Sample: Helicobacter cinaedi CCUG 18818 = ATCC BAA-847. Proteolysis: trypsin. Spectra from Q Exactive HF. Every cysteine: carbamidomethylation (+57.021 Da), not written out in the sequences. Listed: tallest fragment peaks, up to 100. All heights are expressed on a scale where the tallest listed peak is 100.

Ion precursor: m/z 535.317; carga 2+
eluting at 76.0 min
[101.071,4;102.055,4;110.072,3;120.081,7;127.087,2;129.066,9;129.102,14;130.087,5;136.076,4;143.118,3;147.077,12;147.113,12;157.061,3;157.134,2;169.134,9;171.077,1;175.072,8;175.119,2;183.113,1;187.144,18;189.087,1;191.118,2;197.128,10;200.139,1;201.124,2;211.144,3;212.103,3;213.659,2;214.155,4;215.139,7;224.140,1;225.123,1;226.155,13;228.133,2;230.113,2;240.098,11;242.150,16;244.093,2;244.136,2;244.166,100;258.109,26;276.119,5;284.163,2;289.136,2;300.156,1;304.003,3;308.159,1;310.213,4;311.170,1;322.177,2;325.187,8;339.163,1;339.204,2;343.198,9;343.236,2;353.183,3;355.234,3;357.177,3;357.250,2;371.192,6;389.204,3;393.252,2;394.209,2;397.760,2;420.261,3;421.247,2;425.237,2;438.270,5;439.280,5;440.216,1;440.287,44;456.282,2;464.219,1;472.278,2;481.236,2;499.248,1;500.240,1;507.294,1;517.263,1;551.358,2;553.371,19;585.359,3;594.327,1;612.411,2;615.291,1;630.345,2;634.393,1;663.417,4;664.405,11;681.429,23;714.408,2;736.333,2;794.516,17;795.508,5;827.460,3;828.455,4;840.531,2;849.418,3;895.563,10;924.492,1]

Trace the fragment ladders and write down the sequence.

The neutral mass is 1068.619 Da for the 2+ precursor at m/z 535.317.

y ladder, read from the C-terminal end, beginning with water plus a proton (19.018):
y1 147.113: +128.095 = K
y2 244.166: +97.053 = P
y3 343.236: +99.070 = V
y4 440.287: +97.051 = P
y5 553.371: +113.084 = L/I
y6 681.429: +128.058 = Q
y7 794.516: +113.087 = L/I
y8 895.563: +101.047 = T
From the final y ion to the full peptide (MH+): 174.06 = a mass that would fit S + S

b fragments, read from the N-terminus, starting with one proton (1.007):
b2 175.072: +174.065 = a mass that would fit S + S
b3 276.119: +101.047 = T
b4 389.204: +113.085 = L/I
b5 517.263: +128.059 = Q
b6 630.345: +113.082 = L/I

Sequence with mass gaps: (174.065 Da)TLQLPVPK. I and L are not distinguished.

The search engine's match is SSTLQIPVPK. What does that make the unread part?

Gap 174.065 -> SS (174.064)
Calculated mass 1068.618 Da; observed 1068.619 Da.

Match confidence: secure
Annotated peaks: 101.071 -> immonium Q; 129.102 -> y1-H2O; 130.087 -> y1-NH3; 147.077 -> a2; 147.113 -> y1; 157.061 -> b2-H2O; 169.134 -> internal PV-CO; 171.077 -> internal ST-H2O; 175.072 -> b2; 187.144 -> internal TL-CO; 189.087 -> internal ST; 197.128 -> internal PV; 211.144 -> internal IP; 214.155 -> internal LQ-CO; 215.139 -> internal TL; 226.155 -> y2-H2O; 242.150 -> internal LQ; 244.166 -> y2; 258.109 -> b3-H2O; 276.119 -> b3; 310.213 -> internal IPV; 325.187 -> internal TLQ-H2O; 339.204 -> internal QIP; 343.198 -> internal TLQ; 343.236 -> y3; 355.234 -> internal LQI; 371.192 -> b4-H2O; 389.204 -> b4; 397.760 -> y7++; 438.270 -> internal QIPV; 439.280 -> y8-H2O++; 440.287 -> y4; 456.282 -> internal TLQI; 499.248 -> b5-H2O; 500.240 -> b5-NH3; 517.263 -> b5; 553.371 -> y5; 630.345 -> b6; 664.405 -> y6-NH3; 681.429 -> y6; 794.516 -> y7; 895.563 -> y8